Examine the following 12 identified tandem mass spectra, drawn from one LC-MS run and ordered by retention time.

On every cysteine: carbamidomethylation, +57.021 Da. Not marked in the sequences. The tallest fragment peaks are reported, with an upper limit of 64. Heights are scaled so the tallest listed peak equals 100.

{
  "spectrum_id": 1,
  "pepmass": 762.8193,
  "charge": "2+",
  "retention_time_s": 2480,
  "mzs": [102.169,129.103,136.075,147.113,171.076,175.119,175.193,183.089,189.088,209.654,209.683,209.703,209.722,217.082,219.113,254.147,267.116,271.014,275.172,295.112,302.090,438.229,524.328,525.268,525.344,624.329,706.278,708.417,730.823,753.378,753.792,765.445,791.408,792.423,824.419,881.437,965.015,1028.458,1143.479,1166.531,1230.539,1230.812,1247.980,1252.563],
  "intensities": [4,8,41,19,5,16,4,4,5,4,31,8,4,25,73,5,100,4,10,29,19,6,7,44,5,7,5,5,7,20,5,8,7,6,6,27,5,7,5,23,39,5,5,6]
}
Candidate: YMSDM(ox)GAEVSYQK
Chance of being right: 0.99
Competing matches: none found
Precursor error: -2.1 ppm
Explained peaks: 267.116 a2+ | 525.268 y4+ | 136.075 imm. Y | 1230.539 y11+ | 295.112 b2+ | 881.437 y8+ | 1166.531 y11-CH4SO+ | 753.378 y6+ | 147.113 y1+ | 275.172 y2+ | 129.103 y1-H2O+ | 624.329 y5+ | 1028.458 y9+ | 730.823 precursor-CH4SO++ | 438.229 y3+ | 824.419 y7+

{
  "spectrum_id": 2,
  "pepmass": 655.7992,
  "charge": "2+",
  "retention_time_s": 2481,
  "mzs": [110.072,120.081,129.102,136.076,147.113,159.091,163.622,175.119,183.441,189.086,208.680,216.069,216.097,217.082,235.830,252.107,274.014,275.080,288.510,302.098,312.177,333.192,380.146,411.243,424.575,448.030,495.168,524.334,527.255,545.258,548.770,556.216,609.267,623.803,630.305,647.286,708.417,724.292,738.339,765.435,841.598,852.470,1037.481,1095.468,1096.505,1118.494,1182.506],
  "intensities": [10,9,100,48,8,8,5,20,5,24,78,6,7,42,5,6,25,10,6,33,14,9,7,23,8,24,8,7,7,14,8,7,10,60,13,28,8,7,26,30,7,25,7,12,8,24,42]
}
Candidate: KSEEIDEM(ox)WK
Chance of being right: 0.90
Competing matches: none found
Precursor error: -1.7 ppm
Explained peaks: 129.102 y1-H2O+ | 623.803 precursor-CH4SO++ | 1182.506 y9+ | 647.286 precursor-NH3++ | 1118.494 y9-CH4SO+ | 1095.468 y8+ | 609.267 y4+ | 333.192 y2+ | 159.091 imm. W | 147.113 y1+ | 724.292 y5+

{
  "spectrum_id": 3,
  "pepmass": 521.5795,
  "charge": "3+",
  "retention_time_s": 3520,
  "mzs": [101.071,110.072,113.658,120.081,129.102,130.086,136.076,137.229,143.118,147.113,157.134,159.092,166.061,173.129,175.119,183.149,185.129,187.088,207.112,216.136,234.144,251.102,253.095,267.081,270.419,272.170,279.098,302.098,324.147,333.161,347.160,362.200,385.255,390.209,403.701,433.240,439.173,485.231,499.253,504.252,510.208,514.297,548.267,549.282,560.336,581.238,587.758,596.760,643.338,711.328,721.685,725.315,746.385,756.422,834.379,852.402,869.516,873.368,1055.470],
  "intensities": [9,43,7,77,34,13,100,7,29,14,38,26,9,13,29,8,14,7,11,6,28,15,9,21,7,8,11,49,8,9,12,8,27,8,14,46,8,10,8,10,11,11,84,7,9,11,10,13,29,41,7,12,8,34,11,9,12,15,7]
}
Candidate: LAWHDAGTYDAQSK
Chance of being right: 0.99
Competing matches: none found
Precursor error: +0.4 ppm
Explained peaks: 136.076 imm. Y | 548.267 y5+ | 433.240 y4+ | 110.072 imm. H | 711.328 y6+ | 157.134 a2+ | 129.102 y1-H2O+ | 234.144 y2+ | 159.092 imm. W | 251.102 YD-CO internal | 147.113 y1+ | 185.129 b2+ | 130.086 y1-NH3+ | 596.760 y11++ | 347.160 y6-H2O++ | 725.315 y13++ | 510.208 AWHD internal | 834.379 b8-H2O+ | 279.098 YD internal | 587.758 y11-H2O++ | 253.095 HD internal | 852.402 b8+ | 101.071 imm. Q | 362.200 y3+ | 439.173 WHD internal | 324.147 WH internal | 1055.470 y10+ | 216.136 y2-H2O+
Further peaks fit a co-eluting peptide: MHSSHLLLEEPIR, 3+, precursor 521.28. Ions: 175.119 y1+ | 385.255 y3+ | 514.297 y4+ | 643.338 y5+ | 756.422 y6+

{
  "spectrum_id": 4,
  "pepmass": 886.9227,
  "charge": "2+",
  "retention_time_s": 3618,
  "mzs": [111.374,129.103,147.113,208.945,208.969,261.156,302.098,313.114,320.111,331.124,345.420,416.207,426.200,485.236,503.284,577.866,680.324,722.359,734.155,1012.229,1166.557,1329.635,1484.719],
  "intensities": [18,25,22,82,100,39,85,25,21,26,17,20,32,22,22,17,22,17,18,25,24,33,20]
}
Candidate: GGESIYGSKFEDEINK
Chance of being right: 0.90
Competing matches: none found
Precursor error: +2.5 ppm
Explained peaks: 261.156 y2+ | 1329.635 y11+ | 426.200 b5-H2O+ | 331.124 b4+ | 129.103 y1-H2O+ | 313.114 b4-H2O+ | 503.284 y4+ | 147.113 y1+

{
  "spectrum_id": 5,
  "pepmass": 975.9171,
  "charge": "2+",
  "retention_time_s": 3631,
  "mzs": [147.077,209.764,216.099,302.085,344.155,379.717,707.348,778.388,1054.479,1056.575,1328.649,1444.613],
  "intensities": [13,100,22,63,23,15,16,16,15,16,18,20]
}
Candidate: SQQYFENEM(ox)AQFQER
Chance of being right: 0.90
Competing matches: none found
Precursor error: -0.9 ppm
Explained peaks: 344.155 b3+ | 216.099 b2+ | 1444.613 y11+ | 778.388 y6+ | 707.348 y5+ | 1054.479 y8+

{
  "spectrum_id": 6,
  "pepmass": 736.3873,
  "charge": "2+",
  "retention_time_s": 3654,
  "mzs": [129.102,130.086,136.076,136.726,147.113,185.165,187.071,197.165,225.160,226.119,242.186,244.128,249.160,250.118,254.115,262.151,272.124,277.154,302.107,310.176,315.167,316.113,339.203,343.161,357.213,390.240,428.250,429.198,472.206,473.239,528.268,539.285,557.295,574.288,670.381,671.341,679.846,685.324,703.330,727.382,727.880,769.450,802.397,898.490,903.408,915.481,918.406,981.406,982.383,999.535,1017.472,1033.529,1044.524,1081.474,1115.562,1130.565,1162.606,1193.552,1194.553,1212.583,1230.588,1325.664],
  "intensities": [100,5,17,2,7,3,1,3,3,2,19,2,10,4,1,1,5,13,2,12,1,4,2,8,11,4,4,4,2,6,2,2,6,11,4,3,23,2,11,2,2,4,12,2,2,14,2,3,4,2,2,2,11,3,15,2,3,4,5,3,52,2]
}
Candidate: LKDAELVETYYK
Chance of being right: 0.99
Competing matches: none found
Precursor error: -0.4 ppm
Explained peaks: 129.102 y1-H2O+ | 1230.588 y10+ | 679.846 y11++ | 242.186 b2+ | 136.076 imm. Y | 1115.562 y9+ | 915.481 y7+ | 802.397 y6+ | 310.176 y2+ | 574.288 y4+ | 1044.524 y8+ | 703.330 y5+ | 357.213 b3+ | 147.113 y1+ | 557.295 b5+ | 473.239 y3+ | 130.086 y1-NH3+ | 670.381 b6+ | 316.113 DAE internal | 428.250 b4+ | 429.198 DAEL internal | 769.450 b7+ | 225.160 b2-NH3+ | 1212.583 y10-H2O+ | 1162.606 b10+ | 999.535 b9+ | 339.203 b3-H2O+ | 727.880 precursor-NH3++ | 1325.664 b11+ | 685.324 y5-H2O+ | 727.382 precursor-H2O++ | 539.285 b5-H2O+ | 898.490 b8+ | 244.128 KD internal | 315.167 KDA internal | 187.071 DA internal

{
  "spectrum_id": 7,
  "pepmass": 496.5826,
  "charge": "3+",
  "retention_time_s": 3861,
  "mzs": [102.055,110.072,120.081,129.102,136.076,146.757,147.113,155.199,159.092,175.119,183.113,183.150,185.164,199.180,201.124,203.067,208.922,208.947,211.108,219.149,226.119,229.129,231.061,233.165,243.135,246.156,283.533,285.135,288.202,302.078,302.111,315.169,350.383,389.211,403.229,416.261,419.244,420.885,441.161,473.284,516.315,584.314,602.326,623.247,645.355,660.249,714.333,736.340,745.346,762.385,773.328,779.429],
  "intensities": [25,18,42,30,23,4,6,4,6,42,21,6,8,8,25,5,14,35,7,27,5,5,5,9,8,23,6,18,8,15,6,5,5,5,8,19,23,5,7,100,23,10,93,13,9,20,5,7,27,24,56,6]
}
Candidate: DDDKADLLEGGLAR
Chance of being right: 0.99
Competing matches: none found
Precursor error: -0.3 ppm
Explained peaks: 473.284 y5+ | 602.326 y6+ | 773.328 b7+ | 175.119 y1+ | 102.055 imm. E | 246.156 y2+ | 660.249 b6+ | 416.261 y4+ | 584.314 y6-H2O+ | 243.135 LE internal | 229.129 y2-NH3+ | 231.061 b2+ | 315.169 DKA internal | 203.067 a2+

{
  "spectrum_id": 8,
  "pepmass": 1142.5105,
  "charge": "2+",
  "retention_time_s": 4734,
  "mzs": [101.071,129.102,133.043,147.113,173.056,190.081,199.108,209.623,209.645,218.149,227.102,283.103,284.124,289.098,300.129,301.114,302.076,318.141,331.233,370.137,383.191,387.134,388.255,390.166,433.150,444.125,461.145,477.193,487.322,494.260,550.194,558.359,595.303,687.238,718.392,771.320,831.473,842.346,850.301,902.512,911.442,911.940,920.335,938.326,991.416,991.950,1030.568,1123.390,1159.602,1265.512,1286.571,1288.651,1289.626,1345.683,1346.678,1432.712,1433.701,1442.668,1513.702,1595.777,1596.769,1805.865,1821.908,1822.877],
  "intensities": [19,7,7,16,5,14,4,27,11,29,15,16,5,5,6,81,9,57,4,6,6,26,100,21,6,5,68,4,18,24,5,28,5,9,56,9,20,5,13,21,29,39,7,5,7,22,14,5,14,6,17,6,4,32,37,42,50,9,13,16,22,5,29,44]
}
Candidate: SDADPDAVAGVSMEACITPYSK
Chance of being right: 0.90
Competing matches: none found
Precursor error: +1.3 ppm
Explained peaks: 494.260 y4+ | 1286.571 y11+ | 147.113 y1+ | 1513.702 y14+ | 1442.668 y13+ | 771.320 b8+ | 133.043 imm. C(cam) | 129.102 y1-H2O+ | 595.303 y5+ | 842.346 b9+

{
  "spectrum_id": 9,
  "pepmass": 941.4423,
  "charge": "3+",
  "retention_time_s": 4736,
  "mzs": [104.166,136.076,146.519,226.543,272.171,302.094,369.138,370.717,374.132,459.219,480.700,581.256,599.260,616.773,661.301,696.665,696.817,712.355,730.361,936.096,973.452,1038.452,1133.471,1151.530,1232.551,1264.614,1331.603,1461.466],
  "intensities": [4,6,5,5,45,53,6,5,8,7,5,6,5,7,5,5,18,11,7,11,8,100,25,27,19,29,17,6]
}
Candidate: NSDGISKDEIFDAVVVCNGHYTEPR
Chance of being right: 0.90
Competing matches: none found
Precursor error: +2.6 ppm
Explained peaks: 272.171 y2+ | 1133.471 y9+ | 1232.551 y10+ | 696.817 b13++ | 1331.603 y11+ | 374.132 b4+ | 973.452 y8+ | 616.773 y10++ | 136.076 imm. Y | 661.301 b12++
Further peaks fit a co-eluting peptide: EASESILLPSESGFDGSR, 2+, precursor 940.95. Ions: 730.361 b7+ | 1038.452 y10+ | 1151.530 y11+ | 1264.614 y12+

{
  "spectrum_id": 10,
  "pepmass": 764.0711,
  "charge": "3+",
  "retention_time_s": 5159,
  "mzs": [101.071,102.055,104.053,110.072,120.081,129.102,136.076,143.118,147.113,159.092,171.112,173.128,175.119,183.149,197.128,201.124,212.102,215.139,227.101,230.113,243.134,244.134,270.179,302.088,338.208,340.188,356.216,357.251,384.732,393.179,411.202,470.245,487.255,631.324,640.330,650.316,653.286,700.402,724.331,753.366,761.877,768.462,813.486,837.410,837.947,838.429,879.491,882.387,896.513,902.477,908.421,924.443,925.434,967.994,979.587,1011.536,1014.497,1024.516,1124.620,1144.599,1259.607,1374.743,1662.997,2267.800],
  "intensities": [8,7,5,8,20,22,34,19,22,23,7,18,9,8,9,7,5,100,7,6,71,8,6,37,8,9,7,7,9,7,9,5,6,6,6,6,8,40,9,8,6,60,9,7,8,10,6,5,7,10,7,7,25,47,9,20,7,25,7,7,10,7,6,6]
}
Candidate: ELIMEYHHLLDQPINSPLK
Chance of being right: 0.99
Competing matches: none found
Precursor error: +3.8 ppm
Explained peaks: 215.139 a2+ | 243.134 b2+ | 768.462 y7+ | 967.994 y16++ | 136.076 imm. Y | 1024.516 y17++ | 147.113 y1+ | 129.102 y1-H2O+ | 1011.536 y9+ | 902.477 y15++ | 384.732 y7++ | 338.208 b3-H2O+ | 110.072 imm. H | 837.947 y14++ | 753.366 b12-NH3++ | 101.071 imm. Q | 102.055 a1+ | 1124.620 y10+ | 896.513 y8+ | 357.251 y3+ | 356.216 b3+ | 487.255 b4+ | 631.324 b10-H2O++ | 879.491 y8-NH3+ | 640.330 b10++ | 761.877 b12++ | 104.053 imm. M

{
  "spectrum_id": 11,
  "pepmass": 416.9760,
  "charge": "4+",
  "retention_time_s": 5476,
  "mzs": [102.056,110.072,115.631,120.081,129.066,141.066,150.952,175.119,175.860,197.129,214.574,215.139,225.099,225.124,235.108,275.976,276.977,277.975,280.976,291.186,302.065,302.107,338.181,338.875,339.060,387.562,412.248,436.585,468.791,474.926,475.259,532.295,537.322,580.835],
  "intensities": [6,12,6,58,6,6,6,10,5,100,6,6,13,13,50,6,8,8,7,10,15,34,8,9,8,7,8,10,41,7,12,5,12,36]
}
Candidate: ELDFSHLLEHLRR
Chance of being right: 0.99
Competing matches: none found
Precursor error: -2.7 ppm
Explained peaks: 120.081 imm. F | 235.108 FS internal | 468.791 y7++ | 580.835 y9++ | 225.099 SH internal | 225.124 b2-H2O+ | 537.322 y8++ | 110.072 imm. H | 475.259 y11+++ M+1 | 175.119 y1+ | 291.186 y4++ | 436.585 y10+++ | 412.248 y6++ | 338.181 SHL internal | 474.926 y11+++ | 387.562 y9+++ | 102.056 a1+ | 215.139 a2+

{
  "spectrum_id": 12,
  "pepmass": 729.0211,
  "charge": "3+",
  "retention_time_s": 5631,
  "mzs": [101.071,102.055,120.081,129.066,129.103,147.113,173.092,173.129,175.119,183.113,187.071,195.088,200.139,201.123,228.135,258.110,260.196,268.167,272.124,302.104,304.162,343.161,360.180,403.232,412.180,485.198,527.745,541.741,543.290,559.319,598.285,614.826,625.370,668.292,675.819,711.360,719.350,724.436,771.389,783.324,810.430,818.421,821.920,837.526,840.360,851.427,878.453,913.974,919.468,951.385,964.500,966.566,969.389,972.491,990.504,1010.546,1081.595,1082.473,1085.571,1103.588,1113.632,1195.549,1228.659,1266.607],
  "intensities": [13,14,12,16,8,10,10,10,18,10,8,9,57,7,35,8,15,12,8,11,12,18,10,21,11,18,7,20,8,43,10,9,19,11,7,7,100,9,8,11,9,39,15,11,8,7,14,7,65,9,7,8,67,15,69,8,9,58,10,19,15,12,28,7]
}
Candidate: GHGTSEVDGELLATVCGVVER
Chance of being right: 0.99
Competing matches: none found
Precursor error: -3.0 ppm
Explained peaks: 719.350 y6+ | 990.504 y9+ | 969.389 b10+ | 919.468 y8+ | 1082.473 b11+ | 559.319 y5+ | 818.421 y7+ | 403.232 y3+ | 541.741 b11++ | 1103.588 y10+ | 175.119 y1+ | 485.198 b10++ | 972.491 y9-H2O+ | 102.055 imm. E | 304.162 y2+ | 1195.549 b12+ | 668.292 b7+ | 783.324 b8+ | 1085.571 y10-H2O+ | 360.180 y6++ | 173.129 TV-CO internal | 598.285 b12++ | 183.113 TV-H2O internal | 173.092 AT internal | 951.385 b10-H2O+ | 195.088 b2+ | 272.124 VDG internal | 840.360 b9+ | 543.290 y10-H2O++ | 187.071 GE internal | 201.123 TV internal | 1266.607 b13+

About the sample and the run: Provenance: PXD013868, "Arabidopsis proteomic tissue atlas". The biological material was derived from Arabidopsis thaliana. The sample: strain: Columbia-0; genotype: wild type. Digestion of the proteins employed trypsin. Spectra from Q Exactive HF, fragmentation method HCD.